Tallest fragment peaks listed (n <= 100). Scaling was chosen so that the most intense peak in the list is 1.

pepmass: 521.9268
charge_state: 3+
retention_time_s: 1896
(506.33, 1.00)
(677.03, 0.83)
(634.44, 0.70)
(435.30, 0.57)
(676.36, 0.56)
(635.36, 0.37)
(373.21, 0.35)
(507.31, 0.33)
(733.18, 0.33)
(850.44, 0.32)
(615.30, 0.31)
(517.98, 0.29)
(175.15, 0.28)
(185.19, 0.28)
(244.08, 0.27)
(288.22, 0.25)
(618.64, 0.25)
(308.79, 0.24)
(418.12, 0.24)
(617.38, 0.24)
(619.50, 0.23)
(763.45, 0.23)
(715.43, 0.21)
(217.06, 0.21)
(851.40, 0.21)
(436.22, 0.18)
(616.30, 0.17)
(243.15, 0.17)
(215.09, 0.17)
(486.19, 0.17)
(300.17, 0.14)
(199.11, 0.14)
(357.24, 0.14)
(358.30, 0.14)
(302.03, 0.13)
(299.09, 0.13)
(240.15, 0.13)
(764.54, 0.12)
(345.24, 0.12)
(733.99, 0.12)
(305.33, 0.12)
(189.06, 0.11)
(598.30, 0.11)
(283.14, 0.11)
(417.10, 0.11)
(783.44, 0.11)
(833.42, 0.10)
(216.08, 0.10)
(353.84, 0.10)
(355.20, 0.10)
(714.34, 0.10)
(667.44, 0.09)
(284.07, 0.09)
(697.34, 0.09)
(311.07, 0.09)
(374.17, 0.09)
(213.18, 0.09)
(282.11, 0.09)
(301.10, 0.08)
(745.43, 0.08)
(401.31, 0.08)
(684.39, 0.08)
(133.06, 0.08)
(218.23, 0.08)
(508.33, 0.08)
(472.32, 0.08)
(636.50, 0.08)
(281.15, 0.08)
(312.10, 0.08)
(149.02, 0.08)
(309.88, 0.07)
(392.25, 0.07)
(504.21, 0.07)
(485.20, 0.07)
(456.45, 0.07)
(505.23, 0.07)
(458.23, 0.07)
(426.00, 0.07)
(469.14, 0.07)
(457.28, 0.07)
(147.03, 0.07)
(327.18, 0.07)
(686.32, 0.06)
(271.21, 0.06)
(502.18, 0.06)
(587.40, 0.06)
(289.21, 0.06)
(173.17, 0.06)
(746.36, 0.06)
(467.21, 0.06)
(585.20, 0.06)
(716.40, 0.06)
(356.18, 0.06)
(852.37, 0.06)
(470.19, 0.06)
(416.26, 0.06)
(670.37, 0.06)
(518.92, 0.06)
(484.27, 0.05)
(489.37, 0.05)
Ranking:
  LENEEVSEQAFIR | high
Chemical formula: C67H106N18O25
Mass error: +0.6 ppm
Matched intensity: 37%
Bond coverage: 11 of 12
Source protein: Asparagine synthetase domain-containing protein (Ccel_0984, B8I986)
Organism: Ruminiclostridium cellulolyticum
Precursor neutral mass: 1562.759 Da
Peak identities: y1 at 175.15, b2 at 243.15, y2-NH3 at 271.21, y2 at 288.22, b3 at 357.24, b7++ at 401.31, y3 at 435.30, y3 M+1 at 436.22, b4 at 486.19, y4 at 506.33, y4 M+1 at 507.31, b5-NH3 at 598.30, b5 at 615.30, y5-NH3 at 617.38, y5 at 634.44, y5 M+1 at 635.36, b6 at 714.34, y6 at 763.45, y6 M+1 at 764.54, y7 at 850.44, y7 M+1 at 851.40

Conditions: Recorded for this sample: organism: Ruminiclostridium cellulolyticum + Desulfovibrio vulgaris + Methanospirillum hungatei + Methanosaeta concilii; strain: H10 + Hildenborough + JF-1 + GP6; material: cells (quad-culture cell pellet); medium: modified VM medium with 10 g/L cellulose. For digestion, trypsin was used. Tandem mass spectra were obtained on LTQ Orbitrap Elite by means of HCD fragmentation. Fragment m/z values are accurate only to about 0.5.